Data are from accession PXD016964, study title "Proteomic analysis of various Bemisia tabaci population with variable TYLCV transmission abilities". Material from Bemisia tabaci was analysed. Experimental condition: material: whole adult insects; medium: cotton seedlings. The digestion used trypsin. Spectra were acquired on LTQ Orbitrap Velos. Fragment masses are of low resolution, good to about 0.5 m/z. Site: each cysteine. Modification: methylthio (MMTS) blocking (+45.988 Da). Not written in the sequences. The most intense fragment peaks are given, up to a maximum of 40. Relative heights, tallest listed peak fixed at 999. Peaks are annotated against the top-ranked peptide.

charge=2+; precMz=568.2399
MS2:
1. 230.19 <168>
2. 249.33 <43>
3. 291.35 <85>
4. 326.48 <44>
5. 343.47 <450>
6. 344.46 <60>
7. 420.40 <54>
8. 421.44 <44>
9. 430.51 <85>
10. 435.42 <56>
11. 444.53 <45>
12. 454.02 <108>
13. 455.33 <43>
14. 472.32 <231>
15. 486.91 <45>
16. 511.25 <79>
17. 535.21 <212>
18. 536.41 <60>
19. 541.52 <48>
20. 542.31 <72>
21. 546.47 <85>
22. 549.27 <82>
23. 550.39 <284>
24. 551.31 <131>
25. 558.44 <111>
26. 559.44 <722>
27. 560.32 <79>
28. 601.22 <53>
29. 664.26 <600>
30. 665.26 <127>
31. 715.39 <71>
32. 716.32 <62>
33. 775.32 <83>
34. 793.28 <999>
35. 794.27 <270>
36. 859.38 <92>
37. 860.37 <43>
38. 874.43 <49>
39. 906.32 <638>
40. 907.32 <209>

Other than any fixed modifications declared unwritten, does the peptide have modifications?
Negative.

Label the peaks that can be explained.
y3+ +SGK 291.35, y4+ +E 420.40, y5+ +D 535.21, y6+ +E 664.26, y7+ +E 793.28, y8+ +L 906.32, y9++ +D 511.25, b2+ +ND 230.19, b3+ +L 343.47, b4+ +E 472.32, b5+ +E 601.22, y7-H2O+ 775.32, b4-NH3+ 455.33, y8++ or b4-H2O+ 454.02, precursor-H2O++ 559.44, y6+ isotope 665.26, y7+ isotope 794.27, y8+ isotope 907.32

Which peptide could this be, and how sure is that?
NDLEEDESGK (high, 99%)

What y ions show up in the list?
y3, y4, y5, y6, y7, y8 and y9.

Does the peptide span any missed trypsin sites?
No missed sites.